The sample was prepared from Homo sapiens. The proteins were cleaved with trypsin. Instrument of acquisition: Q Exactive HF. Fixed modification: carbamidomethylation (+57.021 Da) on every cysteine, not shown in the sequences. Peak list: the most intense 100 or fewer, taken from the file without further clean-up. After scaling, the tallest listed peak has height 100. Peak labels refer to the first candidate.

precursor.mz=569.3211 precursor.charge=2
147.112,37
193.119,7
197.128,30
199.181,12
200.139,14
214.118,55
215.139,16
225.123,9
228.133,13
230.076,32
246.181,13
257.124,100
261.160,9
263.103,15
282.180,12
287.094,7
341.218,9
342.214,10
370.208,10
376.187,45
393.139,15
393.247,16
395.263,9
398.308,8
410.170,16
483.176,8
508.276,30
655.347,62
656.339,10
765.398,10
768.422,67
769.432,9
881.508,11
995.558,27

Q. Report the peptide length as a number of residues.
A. Number of residues: 9.

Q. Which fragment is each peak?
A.
* 147.112 = y1
* 261.160 = y2
* 655.347 = y5
* 768.422 = y6
* 881.508 = y7
* 257.124 = b2
* 370.208 = b3
* 342.214 = a3
* 769.432 = y6 isotope

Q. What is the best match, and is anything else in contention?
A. QQILEHKNK
P(correct): 99%
Runners-up: n/a

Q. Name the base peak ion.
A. The ion b2 gives the peak at m/z 257.124; it corresponds to the first 2 residues (QQ), charge 1+.

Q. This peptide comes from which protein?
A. Ankyrin repeat domain-containing protein 18A (ANKRD18A, Q8IVF6), residues 250 to 258 (shared; other genes: 2).

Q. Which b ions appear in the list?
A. b2 and b3.